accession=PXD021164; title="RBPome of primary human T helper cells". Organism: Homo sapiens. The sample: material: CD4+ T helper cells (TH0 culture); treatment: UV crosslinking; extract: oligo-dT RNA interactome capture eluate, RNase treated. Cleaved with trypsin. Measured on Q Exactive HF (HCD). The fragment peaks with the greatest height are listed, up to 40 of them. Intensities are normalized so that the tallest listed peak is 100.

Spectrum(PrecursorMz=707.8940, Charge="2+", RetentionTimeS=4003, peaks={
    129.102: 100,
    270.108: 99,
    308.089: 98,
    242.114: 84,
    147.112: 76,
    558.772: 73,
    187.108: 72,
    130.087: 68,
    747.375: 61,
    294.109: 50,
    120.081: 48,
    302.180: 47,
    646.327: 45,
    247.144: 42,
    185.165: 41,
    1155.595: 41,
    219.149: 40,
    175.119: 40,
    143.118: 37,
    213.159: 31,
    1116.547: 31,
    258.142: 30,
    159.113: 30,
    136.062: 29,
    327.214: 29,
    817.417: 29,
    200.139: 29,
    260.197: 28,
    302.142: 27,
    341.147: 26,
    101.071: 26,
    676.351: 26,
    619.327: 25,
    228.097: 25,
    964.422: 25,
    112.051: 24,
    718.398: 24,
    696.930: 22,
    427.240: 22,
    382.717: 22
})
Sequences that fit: {"[+57.0215]-RIPWTAASSQLK": "very weak, 30%", "other": "moderate, 70%"}
Measured neutral mass: 1413.773 Da
Ion assignments:
147.112	y1 +K
260.197	y2 +L
327.214	b2 +[+57.0215]-RI
427.240	b7^2
1155.595	b10 +SSQ
129.102	y1-H2O
130.087	y1-NH3
382.717	b6-H2O^2
101.071	immonium Q